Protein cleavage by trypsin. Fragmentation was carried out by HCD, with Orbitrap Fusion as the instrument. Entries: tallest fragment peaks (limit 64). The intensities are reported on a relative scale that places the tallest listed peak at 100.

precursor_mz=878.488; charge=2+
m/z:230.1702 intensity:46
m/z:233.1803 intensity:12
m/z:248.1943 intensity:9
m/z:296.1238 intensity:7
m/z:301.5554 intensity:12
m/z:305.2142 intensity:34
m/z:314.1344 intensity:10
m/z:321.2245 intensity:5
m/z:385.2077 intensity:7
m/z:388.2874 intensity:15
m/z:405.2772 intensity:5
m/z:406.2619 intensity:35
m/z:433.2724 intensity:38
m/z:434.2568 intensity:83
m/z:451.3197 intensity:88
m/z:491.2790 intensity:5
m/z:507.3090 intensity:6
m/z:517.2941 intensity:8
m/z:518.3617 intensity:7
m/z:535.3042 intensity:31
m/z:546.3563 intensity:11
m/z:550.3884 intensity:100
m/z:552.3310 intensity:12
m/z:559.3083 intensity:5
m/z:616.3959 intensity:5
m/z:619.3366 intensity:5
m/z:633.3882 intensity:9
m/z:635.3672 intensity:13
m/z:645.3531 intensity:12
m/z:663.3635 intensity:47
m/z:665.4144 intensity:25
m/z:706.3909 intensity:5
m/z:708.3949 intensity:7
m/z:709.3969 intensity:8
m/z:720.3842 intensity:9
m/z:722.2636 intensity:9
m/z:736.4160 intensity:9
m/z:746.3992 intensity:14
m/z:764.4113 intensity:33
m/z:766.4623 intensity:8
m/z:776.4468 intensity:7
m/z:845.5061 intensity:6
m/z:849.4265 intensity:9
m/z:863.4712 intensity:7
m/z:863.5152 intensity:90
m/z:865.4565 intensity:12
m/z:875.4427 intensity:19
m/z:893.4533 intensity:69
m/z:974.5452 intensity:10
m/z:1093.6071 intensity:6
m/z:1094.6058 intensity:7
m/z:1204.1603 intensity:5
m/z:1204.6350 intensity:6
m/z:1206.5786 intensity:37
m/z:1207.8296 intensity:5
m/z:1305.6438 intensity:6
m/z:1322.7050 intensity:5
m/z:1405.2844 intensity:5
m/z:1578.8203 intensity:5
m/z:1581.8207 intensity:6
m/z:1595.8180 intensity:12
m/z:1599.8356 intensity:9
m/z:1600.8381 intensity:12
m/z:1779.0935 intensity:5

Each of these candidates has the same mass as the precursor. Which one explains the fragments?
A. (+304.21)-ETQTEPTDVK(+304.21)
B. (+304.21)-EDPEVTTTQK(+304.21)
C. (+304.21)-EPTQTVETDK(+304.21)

(+304.21)-ETQTEPTDVK(+304.21), candidate A. Matches (b and y ions) = 14 for A, 4 for B and 4 for C.

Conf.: almost certain, 99%
Assigned peaks: y2 (550.3884), y5 (863.5152), y1 (451.3197), b1 (434.2568), b5 (893.4533), b3 (663.3635), b8 (1206.5786), a1 (406.2619), cleaved tag (305.2142), b4 (764.4113), b2 (535.3042), y3 (665.4144), b5-H2O (875.4427), b4-H2O (746.3992), a3 (635.3672), a5 (865.4565), b3-H2O (645.3531), y6-H2O (974.5452), internal-PTD (314.1344), a4 (736.4160), b2-H2O (517.2941), y4 (766.4623), internal-PTD-H2O (296.1238), y7 iso1 (1094.6058), y7 (1093.6071), a2 (507.3090), y5-H2O (845.5061), b9 (1305.6438), y8-NH3 (1204.6350), y9 (1322.7050)